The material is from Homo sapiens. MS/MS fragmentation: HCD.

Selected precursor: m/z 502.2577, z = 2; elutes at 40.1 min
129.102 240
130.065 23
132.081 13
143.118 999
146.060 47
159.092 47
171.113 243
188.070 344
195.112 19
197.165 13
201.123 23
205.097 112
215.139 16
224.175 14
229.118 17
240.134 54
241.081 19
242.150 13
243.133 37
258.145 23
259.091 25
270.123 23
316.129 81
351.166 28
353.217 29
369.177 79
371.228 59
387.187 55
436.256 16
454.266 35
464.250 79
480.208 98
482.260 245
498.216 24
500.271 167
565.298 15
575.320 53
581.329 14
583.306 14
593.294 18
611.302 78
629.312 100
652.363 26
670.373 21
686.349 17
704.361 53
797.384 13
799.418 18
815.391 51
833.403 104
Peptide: AVEEKIEW (firm)
Modifications: none
Molecular formula: C46H70N10O15
Bonds covered: 5 of 7
Taxon: Homo sapiens
Precursor neutral mass: 1002.501 Da
Order not fixed by the main ion series: A1-V2, K5-I6
Annotated peaks: 143.118 a2; 171.113 b2; 500.271 internal EEKI; 205.097 y1; 833.403 y6; 316.129 y2-H2O; 369.177 internal EEK-H2O; 371.228 internal EKI; 387.187 internal EEK; 240.134 internal EK-H2O; 575.320 y4; 704.361 y5; 815.391 y6-H2O; 159.092 imm. W; 243.133 internal IE; 353.217 internal EKI-H2O; 652.363 b6-H2O; 259.091 internal EE; 201.123 internal VE-CO; 258.145 internal EK; 670.373 b6; 241.081 internal EE-H2O; 799.418 b7; 229.118 internal VE; 686.349 y5-H2O; 215.139 internal IE-CO